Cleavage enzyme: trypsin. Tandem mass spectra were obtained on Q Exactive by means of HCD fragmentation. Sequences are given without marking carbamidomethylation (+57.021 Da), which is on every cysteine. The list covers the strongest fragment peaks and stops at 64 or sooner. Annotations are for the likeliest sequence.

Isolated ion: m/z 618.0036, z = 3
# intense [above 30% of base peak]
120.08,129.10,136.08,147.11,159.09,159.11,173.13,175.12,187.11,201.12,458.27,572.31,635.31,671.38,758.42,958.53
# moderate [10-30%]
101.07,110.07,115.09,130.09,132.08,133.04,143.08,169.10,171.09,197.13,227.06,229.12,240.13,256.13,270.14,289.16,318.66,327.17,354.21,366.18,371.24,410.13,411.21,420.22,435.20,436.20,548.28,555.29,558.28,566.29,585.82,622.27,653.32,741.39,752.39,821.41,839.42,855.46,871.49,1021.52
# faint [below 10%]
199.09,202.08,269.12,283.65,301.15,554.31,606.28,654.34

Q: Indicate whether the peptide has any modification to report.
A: No, there is none to report.

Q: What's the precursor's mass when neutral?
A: 1850.989 Da = 3 × (m/z − 1.00728).

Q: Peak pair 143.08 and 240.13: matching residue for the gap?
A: That is a gap of 97.05, so it matches proline (P) (residue mass 97.05).

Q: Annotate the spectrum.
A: {"y1 +R": 175.12, "y3 +PV": 371.24, "y4 +S": 458.27, "y5 +N": 572.31, "y6 +V": 671.38, "y7 +S": 758.42, "y8 +L": 871.49, "y9 +S": 958.53, "y17²⁺": 855.46, "b2 +AA": 143.08, "b3 +P": 240.13, "y3-NH3": 354.21, "y5-H2O": 554.31, "y5-NH3": 555.29, "y7-NH3": 741.39, "a2": 115.09, "internal PGN": 269.12, "internal SVN": 301.15, "internal PPGN": 366.18, "internal PPGNSI": 566.29}

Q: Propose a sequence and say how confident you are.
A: AAPPGNSISVSLSVNSPVR [0.99]